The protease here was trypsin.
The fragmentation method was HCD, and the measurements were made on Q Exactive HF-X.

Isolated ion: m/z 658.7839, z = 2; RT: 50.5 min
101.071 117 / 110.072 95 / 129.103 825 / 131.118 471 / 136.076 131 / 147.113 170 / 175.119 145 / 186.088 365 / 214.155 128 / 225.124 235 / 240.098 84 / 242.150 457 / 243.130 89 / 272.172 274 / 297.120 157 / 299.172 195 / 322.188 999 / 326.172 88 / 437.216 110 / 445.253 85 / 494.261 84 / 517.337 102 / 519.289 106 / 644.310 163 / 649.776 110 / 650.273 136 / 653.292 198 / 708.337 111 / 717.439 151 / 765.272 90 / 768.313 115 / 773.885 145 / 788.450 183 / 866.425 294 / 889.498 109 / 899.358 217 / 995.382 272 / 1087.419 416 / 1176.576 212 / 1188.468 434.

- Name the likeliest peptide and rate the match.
  KTGMMDTDDFR - 99%

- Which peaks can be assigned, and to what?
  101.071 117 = none / 110.072 95 = none / 129.103 825 = none / 131.118 471 = none / 136.076 131 = none / 147.113 170 = none / 175.119 145 = y1+ / 186.088 365 = none / 214.155 128 = none / 225.124 235 = none / 240.098 84 = none / 242.150 457 = none / 243.130 89 = none / 272.172 274 = none / 297.120 157 = none / 299.172 195 = none / 322.188 999 = y2+ / 326.172 88 = none / 437.216 110 = y3+ / 445.253 85 = none / 494.261 84 = none / 517.337 102 = none / 519.289 106 = none / 644.310 163 = none / 649.776 110 = precursor-H2O++ / 650.273 136 = precursor-NH3++ / 653.292 198 = y5+ / 708.337 111 = none / 717.439 151 = none / 765.272 90 = none / 768.313 115 = y6+ / 773.885 145 = none / 788.450 183 = none / 866.425 294 = none / 889.498 109 = none / 899.358 217 = y7+ / 995.382 272 = b9+ / 1087.419 416 = y9+ / 1176.576 212 = none / 1188.468 434 = y10+.
Another precursor seems to contribute: LQGQLEQGDDTAAEKLEK (3+), giving y1+ 147.113, b2+ 242.150, b3+ 299.172, y4+ 517.337, y7+ 788.450, y8+ 889.498, y11+ 1176.576